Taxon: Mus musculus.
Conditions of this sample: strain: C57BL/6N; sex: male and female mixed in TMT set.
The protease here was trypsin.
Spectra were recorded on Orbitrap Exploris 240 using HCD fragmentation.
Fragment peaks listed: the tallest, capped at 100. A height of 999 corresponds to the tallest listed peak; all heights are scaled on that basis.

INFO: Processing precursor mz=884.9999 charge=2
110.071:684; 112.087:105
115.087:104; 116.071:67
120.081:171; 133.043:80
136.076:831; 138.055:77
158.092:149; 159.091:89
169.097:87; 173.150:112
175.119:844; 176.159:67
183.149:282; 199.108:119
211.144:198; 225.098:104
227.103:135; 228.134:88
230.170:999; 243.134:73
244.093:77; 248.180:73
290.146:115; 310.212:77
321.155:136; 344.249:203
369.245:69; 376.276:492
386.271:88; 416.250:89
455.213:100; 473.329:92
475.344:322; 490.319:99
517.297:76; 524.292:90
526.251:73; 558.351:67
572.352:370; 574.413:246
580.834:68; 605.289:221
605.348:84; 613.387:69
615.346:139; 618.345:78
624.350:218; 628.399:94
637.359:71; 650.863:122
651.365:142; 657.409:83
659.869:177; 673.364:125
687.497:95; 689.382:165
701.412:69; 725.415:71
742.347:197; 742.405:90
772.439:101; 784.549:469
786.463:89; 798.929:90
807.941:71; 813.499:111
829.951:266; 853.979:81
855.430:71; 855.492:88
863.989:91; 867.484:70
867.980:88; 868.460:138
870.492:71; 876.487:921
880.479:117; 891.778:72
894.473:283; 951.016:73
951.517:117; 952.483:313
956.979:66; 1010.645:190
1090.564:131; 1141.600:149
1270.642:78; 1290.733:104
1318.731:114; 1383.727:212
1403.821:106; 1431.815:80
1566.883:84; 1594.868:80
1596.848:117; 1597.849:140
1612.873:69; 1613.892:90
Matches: {"[TMT6plex]-RLENFASLSALYR": "99%"}
Mods: a TMT 6/10/11-plex tag on the N-terminus
Monoisotopic mass: 1767.9835 Da
Matched intensity: 39%
Cleavages seen: 9 of 12
Organism: Mus musculus
Residues whose order the peaks leave open: N4-S7
Ion assignments: y1 175.119, y10 1141.600, y11 1270.642, y12 1383.727, b1 386.271, b3 628.399, b7(2+) 524.292, b8(2+) 580.834, b9(2+) 624.350, b10 1318.731, b10(2+) 659.869, b11 1431.815, b12 1594.868, y1-17 158.092, y2-17 321.155, b4-17 725.415, b9-18(2+) 615.346, b10-18(2+) 650.863, a10 1290.733, a11 1403.821, a12 1566.883, precursor-17(2+) 876.487, imm(R-17) 112.087, imm(F) 120.081, imm(Y) 136.076, tag ion 230.170, b10-18(2+)+i 651.365
Looks chimeric with: [TMT6plex]-WTTAPK[TMT6plex]PTMADELYDQNYPIHSVEDR (4+), giving y2 290.146, b2 517.297, y5 605.289, b3 618.345, b4 689.382, y6 742.347, y7 855.430, y8 952.483